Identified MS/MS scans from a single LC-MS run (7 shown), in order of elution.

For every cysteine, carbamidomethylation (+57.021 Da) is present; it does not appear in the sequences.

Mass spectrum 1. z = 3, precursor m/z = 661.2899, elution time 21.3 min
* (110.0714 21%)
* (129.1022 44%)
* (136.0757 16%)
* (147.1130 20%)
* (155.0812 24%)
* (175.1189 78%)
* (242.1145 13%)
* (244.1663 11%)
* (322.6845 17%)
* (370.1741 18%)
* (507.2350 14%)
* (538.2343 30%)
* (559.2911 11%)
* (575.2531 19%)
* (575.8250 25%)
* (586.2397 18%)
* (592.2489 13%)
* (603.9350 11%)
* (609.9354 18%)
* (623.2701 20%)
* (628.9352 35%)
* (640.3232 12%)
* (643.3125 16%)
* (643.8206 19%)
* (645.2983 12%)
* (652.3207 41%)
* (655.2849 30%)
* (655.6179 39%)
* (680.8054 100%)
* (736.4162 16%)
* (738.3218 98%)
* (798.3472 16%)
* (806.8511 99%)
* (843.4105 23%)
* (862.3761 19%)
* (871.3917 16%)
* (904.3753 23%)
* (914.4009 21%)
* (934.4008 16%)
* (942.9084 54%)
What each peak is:
110.0714: imm(H)
136.0757: imm(Y)
155.0812: b2
175.1189: y1
242.1145: b3
370.1741: b4
507.2350: b5
609.9354: y15^3
645.2983: y10^2
655.2849: p-H2O^3
655.6179: p-NH3^3
680.8054: y11^2
738.3218: y12^2
798.3472: y13-NH3^2
806.8511: y13^2
862.3761: y14-NH3^2
904.3753: b16^2
914.4009: y15^2
934.4008: y16-NH3^2
942.9084: y16^2
Candidate peptides:
* PGSQHDASCAYRQFSDR - near certain
Elemental formula: C81H120N28O29S
Calculated monoisotopic mass: 1980.8497 Da
Mass error: -0.9 ppm
Order not fixed by the main ion series: S8-D16

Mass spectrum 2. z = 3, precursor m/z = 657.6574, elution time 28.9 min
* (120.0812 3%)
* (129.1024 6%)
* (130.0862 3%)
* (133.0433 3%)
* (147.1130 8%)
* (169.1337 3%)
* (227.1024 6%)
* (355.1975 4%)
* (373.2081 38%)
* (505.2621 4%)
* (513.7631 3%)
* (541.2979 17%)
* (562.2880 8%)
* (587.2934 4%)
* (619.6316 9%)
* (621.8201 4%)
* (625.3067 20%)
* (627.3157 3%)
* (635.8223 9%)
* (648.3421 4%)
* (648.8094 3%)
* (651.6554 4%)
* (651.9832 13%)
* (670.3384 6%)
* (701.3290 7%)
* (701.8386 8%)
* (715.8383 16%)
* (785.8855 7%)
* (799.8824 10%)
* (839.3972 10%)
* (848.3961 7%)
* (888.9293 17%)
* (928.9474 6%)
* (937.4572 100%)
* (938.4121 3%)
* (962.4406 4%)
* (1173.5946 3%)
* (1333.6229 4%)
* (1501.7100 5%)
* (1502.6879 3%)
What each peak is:
120.0812: imm(F)
129.1024: y1-H2O
130.0862: y1-NH3
133.0433: imm(C(cam))
147.1130: y1
227.1024: int PE
355.1975: y3-H2O
373.2081: y3
505.2621: b9^2
541.2979: y5
562.2880: b10^2
625.3067: y16^3
635.8223: b11^2
651.6554: p-H2O^3
651.9832: p-NH3^3
701.3290: y6
715.8383: b12^2
799.8824: b14^2
839.3972: y14^2
848.3961: y7
888.9293: y15^2
928.9474: y16-NH3^2
937.4572: y16^2
962.4406: y8
Candidate peptides:
* PPVLRACNTNFCPAPEK - near certain
Elemental formula: C85H135N25O25S2
Calculated monoisotopic mass: 1969.9502 Da
Mass error: +0.1 ppm
Order not fixed by the main ion series: L4-T9, P13-A14, P15-E16

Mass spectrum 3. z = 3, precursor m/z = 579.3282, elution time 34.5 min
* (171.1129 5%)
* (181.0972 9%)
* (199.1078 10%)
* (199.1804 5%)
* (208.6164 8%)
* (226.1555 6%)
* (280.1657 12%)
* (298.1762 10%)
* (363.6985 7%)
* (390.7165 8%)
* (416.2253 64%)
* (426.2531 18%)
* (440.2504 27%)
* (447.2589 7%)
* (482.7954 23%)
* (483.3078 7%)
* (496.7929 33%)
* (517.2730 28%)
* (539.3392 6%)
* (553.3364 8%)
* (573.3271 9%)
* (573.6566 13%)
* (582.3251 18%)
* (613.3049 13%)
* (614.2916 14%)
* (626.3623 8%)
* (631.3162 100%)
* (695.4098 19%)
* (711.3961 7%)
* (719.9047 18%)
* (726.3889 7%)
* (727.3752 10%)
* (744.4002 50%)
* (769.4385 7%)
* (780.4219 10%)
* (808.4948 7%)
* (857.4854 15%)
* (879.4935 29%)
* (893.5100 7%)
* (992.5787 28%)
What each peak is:
171.1129: a2
181.0972: b2-H2O
199.1078: b2
208.6164: y4^2
226.1555: int PK
280.1657: b3-H2O
298.1762: b3
363.6985: y7-H2O^2
390.7165: b8^2
416.2253: y4
440.2504: b9^2
496.7929: b10^2
517.2730: y5
553.3364: b11^2
573.3271: p-H2O^3
573.6566: p-NH3^3
582.3251: int PKGAEV
613.3049: y6-H2O
614.2916: y6-NH3
631.3162: y6
711.3961: y14-NH3^2
719.9047: y14^2
726.3889: y7-H2O
727.3752: y7-NH3
744.4002: y7
769.4385: y15^2
780.4219: b8
857.4854: y8
879.4935: b9
992.5787: b10
Candidate peptides:
* PTVPKGAEVLLNTPGSR - near certain
Elemental formula: C76H130N22O24
Calculated monoisotopic mass: 1734.9628 Da
Mass error: -0.0 ppm
Order not fixed by the main ion series: P1-T2, P4-E8, P14-R17

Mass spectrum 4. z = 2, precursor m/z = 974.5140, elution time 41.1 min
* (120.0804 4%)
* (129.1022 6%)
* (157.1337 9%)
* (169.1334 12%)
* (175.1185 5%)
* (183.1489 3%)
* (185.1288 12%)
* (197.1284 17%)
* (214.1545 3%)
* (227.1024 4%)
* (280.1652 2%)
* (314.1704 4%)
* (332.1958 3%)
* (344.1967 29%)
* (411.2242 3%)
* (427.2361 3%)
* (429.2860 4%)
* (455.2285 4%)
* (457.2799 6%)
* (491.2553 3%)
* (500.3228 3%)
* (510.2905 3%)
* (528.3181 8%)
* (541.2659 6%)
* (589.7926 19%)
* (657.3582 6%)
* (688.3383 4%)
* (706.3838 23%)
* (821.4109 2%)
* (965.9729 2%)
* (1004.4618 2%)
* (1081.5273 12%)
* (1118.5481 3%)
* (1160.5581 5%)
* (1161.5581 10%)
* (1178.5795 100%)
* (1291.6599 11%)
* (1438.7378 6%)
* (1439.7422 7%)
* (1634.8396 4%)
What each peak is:
120.0804: imm(F)
157.1337: a2
169.1334: int PV-CO
175.1185: y1
185.1288: b2
197.1284: int PV
227.1024: int EP
314.1704: b3
344.1967: int PVF
411.2242: b4
457.2799: int PVFL
491.2553: y4
510.2905: b5
541.2659: y9^2
589.7926: y10^2
657.3582: b6
706.3838: y6
821.4109: y7
1081.5273: y9
1160.5581: y10-H2O
1161.5581: y10-NH3
1178.5795: y10
1291.6599: y11
1438.7378: y12
1439.7422: b13-H2O
1634.8396: y14
Candidate peptides:
* ALEPVFLPPYDSKSTQR - near certain
Elemental formula: C89H138N22O27
Calculated monoisotopic mass: 1947.0102 Da
Mass error: +1.7 ppm
Order not fixed by the main ion series: A1-L2, P9-Y10, S12-K13, S14-Q16

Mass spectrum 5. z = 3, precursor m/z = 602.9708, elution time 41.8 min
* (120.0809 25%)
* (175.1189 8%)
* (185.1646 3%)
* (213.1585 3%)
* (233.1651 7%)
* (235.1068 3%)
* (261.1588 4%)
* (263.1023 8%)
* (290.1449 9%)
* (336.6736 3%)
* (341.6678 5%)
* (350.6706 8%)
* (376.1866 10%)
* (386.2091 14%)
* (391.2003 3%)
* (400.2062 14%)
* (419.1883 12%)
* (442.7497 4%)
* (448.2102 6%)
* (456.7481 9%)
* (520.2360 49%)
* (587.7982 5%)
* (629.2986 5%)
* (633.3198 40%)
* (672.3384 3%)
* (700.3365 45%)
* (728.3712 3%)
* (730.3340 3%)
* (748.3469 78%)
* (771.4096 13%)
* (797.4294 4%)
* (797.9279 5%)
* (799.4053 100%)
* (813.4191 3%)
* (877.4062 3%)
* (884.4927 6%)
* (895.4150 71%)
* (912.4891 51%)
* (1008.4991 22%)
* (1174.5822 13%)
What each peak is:
120.0809: imm(F)
175.1189: y1
185.1646: int VL-CO
213.1585: int VL
233.1651: int LF-CO
235.1068: int FD-CO
261.1588: int LF
263.1023: int FD
290.1449: y2
341.6678: b8-H2O^2
350.6706: b8^2
376.1866: int LFD
391.2003: b9-H2O^2
400.2062: b9^2
419.1883: y3
448.2102: y7^2
456.7481: b10^2
520.2360: y4
587.7982: b12^2
629.2986: b7
633.3198: y5
672.3384: a8
700.3365: b8
730.3340: y6-H2O
748.3469: y6
771.4096: a9
799.4053: b9
877.4062: y7-H2O
884.4927: a10
895.4150: y7
912.4891: b10
1008.4991: y8
1174.5822: b12
Candidate peptides:
* AGERGASAVLFDITEDR - near certain
Elemental formula: C76H123N23O28
Calculated monoisotopic mass: 1805.8908 Da
Mass error: -0.1 ppm
Order not fixed by the main ion series: A1-S7

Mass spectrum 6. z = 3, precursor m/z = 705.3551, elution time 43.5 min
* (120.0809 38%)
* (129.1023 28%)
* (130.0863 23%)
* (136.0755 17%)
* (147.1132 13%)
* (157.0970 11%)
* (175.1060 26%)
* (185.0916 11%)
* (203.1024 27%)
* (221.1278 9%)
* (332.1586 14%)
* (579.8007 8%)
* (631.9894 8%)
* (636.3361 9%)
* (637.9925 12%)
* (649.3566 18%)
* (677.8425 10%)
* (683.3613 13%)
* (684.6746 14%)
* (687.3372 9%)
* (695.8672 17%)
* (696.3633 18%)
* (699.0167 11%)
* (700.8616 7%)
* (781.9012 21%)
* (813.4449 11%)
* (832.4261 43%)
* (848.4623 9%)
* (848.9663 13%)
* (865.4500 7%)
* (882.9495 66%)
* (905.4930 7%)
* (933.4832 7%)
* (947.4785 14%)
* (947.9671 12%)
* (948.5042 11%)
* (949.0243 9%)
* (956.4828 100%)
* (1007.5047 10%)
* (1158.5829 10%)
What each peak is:
120.0809: imm(F)
129.1023: y1-H2O
130.0863: y1-NH3
136.0755: imm(Y)
147.1132: y1
175.1060: a2
185.0916: b2-H2O
203.1024: b2
332.1586: b3-H2O
579.8007: y9^2
636.3361: y10^2
637.9925: y15^3
781.9012: y12^2
832.4261: y13^2
882.9495: y14^2
947.4785: y15-H2O^2
947.9671: y15-NH3^2
956.4828: b8
1158.5829: y9
Candidate peptides:
* TTFTTYQLHELERAFEK - very likely
Elemental formula: C96H144N24O30
Calculated monoisotopic mass: 2113.0480 Da
Mass error: -2.1 ppm
Order not fixed by the main ion series: Y6-Q7, H9-E16

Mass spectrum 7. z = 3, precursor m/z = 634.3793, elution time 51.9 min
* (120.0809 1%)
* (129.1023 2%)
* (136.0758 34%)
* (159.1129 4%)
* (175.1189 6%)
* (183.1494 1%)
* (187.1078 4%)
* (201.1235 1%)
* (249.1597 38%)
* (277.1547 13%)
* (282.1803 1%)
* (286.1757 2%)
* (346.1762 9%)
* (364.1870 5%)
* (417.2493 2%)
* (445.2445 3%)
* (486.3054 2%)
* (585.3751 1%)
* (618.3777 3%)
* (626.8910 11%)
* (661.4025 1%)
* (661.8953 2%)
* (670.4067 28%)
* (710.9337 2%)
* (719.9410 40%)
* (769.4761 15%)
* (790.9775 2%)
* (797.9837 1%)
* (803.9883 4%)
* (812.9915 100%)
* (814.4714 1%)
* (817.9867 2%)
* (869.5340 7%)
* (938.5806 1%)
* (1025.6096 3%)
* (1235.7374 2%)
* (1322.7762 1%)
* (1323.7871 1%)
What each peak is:
136.0758: imm(Y)
159.1129: int SV-CO
175.1189: y1
187.1078: int SV
201.1235: int LS
249.1597: a2
277.1547: b2
286.1757: int SVV
346.1762: b3-H2O
364.1870: b3
445.2445: b4-H2O
486.3054: y4
585.3751: y5
618.3777: y11-NH3^2
626.8910: y11^2
661.4025: y12-H2O^2
661.8953: y12-NH3^2
670.4067: y12^2
710.9337: y13-H2O^2
719.9410: y13^2
769.4761: y14^2
803.9883: y15-H2O^2
812.9915: y15^2
869.5340: y16^2
938.5806: y8-NH3
1025.6096: y9-NH3
1235.7374: y11-NH3
1322.7762: y12-NH3
1323.7871: y12-NH3 iso1
Candidate peptides:
* YLSVVSPLSTLRVPTLR - near certain
Elemental formula: C87H149N23O24
Calculated monoisotopic mass: 1900.1146 Da
Mass error: +0.8 ppm
Order not fixed by the main ion series: P7-R12, P14-L16

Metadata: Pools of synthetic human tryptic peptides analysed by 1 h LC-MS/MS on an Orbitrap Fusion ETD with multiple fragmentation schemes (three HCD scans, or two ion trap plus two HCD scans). Experimental condition: run type: standard. Which fragmentation method? HCD. These are synthetic peptides, not a digest.